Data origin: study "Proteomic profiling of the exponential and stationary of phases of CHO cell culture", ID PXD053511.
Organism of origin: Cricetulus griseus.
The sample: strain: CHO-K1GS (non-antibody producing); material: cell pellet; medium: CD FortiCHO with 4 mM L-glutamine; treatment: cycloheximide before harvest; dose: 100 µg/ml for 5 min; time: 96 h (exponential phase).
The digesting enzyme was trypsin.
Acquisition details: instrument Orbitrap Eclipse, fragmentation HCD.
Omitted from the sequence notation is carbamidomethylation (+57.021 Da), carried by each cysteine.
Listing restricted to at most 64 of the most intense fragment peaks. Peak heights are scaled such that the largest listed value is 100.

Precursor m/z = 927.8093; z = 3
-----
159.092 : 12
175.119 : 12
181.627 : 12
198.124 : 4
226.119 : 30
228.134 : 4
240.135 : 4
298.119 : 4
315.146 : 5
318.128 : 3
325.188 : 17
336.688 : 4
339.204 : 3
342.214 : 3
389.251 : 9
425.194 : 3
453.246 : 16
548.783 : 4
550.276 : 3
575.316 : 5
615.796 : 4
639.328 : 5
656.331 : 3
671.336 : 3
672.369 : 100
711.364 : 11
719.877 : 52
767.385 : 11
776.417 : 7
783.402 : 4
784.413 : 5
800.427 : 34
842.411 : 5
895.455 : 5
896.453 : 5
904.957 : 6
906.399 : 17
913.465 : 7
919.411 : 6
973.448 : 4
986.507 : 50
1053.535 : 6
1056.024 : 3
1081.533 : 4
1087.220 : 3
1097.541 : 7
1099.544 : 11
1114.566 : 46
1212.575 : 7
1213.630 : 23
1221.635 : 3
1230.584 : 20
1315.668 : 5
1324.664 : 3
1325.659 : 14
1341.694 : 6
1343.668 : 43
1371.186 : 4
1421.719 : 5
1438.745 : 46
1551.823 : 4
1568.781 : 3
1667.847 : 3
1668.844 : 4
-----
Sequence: EKLGDQELWMLPQVQWQPGETLR [high]
Molecular formula: C125H193N33O37S
Calculated monoisotopic mass: 2780.3956 Da
Precursor error: +3.8 ppm
Share of listed intensity explained: 89%
Residues the ladder does not order: E1-Q6, E7-L8, G19-E20, T21-L22
Peak labels:
-----
159.092 : 12 <Imm-W>
175.119 : 12 <y1>
181.627 : 12 <?>
198.124 : 4 <internal-PQ-CO>
226.119 : 30 <internal-PQ>
228.134 : 4 <internal-QV>
240.135 : 4 <b2-H2O>
298.119 : 4 <?>
315.146 : 5 <internal-QW>
318.128 : 3 <internal-WM>
325.188 : 17 <internal-PQV>
336.688 : 4 <y6^2+>
339.204 : 3 <internal-LPQ>
342.214 : 3 <?>
389.251 : 9 <y3>
425.194 : 3 <?>
453.246 : 16 <internal-PQVQ>
548.783 : 4 <y9-H2O^2+>
550.276 : 3 <b9^2+>
575.316 : 5 <y5>
615.796 : 4 <b10^2+>
639.328 : 5 <internal-PQVQW>
656.331 : 3 <?>
671.336 : 3 <b6>
672.369 : 100 <y6>
711.364 : 11 <y12-NH3^2+>
719.877 : 52 <y12^2+>
767.385 : 11 <internal-PQVQWQ>
776.417 : 7 <y13^2+>
783.402 : 4 <y7-NH3>
784.413 : 5 <?>
800.427 : 34 <y7>
842.411 : 5 <?>
895.455 : 5 <b8-H2O>
896.453 : 5 <b8-H2O iso1>
904.957 : 6 <?>
906.399 : 17 <?>
913.465 : 7 <b8>
919.411 : 6 <?>
973.448 : 4 <?>
986.507 : 50 <y8>
1053.535 : 6 <?>
1056.024 : 3 <?>
1081.533 : 4 <b9-H2O>
1087.220 : 3 <?>
1097.541 : 7 <y9-NH3>
1099.544 : 11 <b9>
1114.566 : 46 <y9>
1212.575 : 7 <b10-H2O>
1213.630 : 23 <y10>
1221.635 : 3 <?>
1230.584 : 20 <b10>
1315.668 : 5 <a11>
1324.664 : 3 <y11-NH3>
1325.659 : 14 <b11-H2O>
1341.694 : 6 <y11>
1343.668 : 43 <b11>
1371.186 : 4 <?>
1421.719 : 5 <y12-NH3>
1438.745 : 46 <y12>
1551.823 : 4 <y13>
1568.781 : 3 <b13>
1667.847 : 3 <b14>
1668.844 : 4 <b14 iso1>
-----